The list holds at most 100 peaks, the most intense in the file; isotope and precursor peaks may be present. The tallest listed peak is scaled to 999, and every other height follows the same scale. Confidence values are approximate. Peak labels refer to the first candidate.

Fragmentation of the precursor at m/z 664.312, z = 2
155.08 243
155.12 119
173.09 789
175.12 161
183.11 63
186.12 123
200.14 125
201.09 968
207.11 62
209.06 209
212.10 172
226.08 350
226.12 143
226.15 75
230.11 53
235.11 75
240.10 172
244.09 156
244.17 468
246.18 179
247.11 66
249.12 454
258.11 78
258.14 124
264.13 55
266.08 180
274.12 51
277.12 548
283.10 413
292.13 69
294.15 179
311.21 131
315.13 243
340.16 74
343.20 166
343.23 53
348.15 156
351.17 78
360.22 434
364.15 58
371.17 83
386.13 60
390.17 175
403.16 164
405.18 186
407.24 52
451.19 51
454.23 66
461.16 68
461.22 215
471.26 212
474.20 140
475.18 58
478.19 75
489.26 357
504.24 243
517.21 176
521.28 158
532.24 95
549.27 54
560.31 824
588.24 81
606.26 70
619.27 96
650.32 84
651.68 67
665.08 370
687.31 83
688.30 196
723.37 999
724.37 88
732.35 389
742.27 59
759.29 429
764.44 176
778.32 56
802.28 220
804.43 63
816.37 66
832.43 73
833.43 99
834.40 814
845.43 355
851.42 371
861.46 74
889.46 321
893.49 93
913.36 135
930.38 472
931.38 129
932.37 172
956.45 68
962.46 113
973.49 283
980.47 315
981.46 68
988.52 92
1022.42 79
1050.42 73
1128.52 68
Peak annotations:
246.18,y2 +VK
360.22,y3 +N
489.26,y4 +E
560.31,y5 +A
723.37,y6 +Y
851.42,y7 +Q
980.47,y8 +E
201.09,b2 +AE
348.15,b3 +F
343.20,y3-NH3
471.26,y4-H2O
833.43,y7-H2O
834.40,y7-NH3
962.46,y8-H2O
173.09,a2
315.13,int(AEN)
364.15,int(YAE)
405.18,int(FEQ)
478.19,int(YAEN)
724.37,y6 iso1
Interpretation: AEFEQYAENVK
Match probability: 0.99
Runners-up: none found
Modifications: none
Elemental formula: C59H86N14O21
Monoisotopic mass: 1326.6092 Da
Share of listed intensity explained: 38%
Cleavages seen: 8 of 10
Observed mass: 1326.609 Da
Residues whose order the peaks leave open: A1-E2, V10-K11

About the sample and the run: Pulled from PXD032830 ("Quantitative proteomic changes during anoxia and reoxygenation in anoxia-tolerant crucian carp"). Conditions of this sample: organism: Carassius carassius. The enzyme used for digestion was trypsin. Acquisition was done on Q Exactive.